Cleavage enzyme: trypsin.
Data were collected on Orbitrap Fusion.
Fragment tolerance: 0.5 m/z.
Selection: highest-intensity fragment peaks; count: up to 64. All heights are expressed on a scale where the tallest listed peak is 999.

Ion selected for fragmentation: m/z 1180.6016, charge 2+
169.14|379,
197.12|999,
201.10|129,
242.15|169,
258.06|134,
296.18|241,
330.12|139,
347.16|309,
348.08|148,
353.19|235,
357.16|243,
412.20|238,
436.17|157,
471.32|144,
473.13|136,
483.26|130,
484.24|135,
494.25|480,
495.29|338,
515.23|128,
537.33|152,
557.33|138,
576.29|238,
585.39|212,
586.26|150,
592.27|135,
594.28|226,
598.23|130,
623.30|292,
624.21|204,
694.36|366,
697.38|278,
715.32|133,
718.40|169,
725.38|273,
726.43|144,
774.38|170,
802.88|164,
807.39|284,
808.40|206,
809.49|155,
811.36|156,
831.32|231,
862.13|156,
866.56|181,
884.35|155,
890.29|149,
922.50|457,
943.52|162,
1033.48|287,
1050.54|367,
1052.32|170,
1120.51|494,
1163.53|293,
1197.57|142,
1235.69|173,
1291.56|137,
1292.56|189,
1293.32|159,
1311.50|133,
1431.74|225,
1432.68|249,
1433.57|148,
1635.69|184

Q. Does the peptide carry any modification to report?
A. The answer is no.

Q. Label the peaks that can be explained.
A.
347.16: y3 +AEK
494.25: y4 +F
623.30: y5 +E
694.36: y6 +A
807.39: y7 +L
1050.54: y9 +QD
1163.53: y10 +I
1291.56: y11 +Q
1635.69: y14 +SQE
197.12: b2 +PV
296.18: b3 +V
353.19: b4 +G
725.38: b8
1197.57: b12
258.06: y2-H2O
330.12: y3-NH3
436.17: b5-H2O
537.33: b6-H2O
594.28: b7-H2O
169.14: a2
697.38: a8
922.50: y8 or b10-H2O
1033.48: y9-NH3 or y19++
726.43: b8 13C

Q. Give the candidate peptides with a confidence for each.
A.
- PVVGTTGLSQEQIQDLAEFAEK (99%)

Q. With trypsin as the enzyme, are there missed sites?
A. Zero.

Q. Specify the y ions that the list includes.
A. y3, y4, y5, y6, y7, y9, y10, y11 and y14.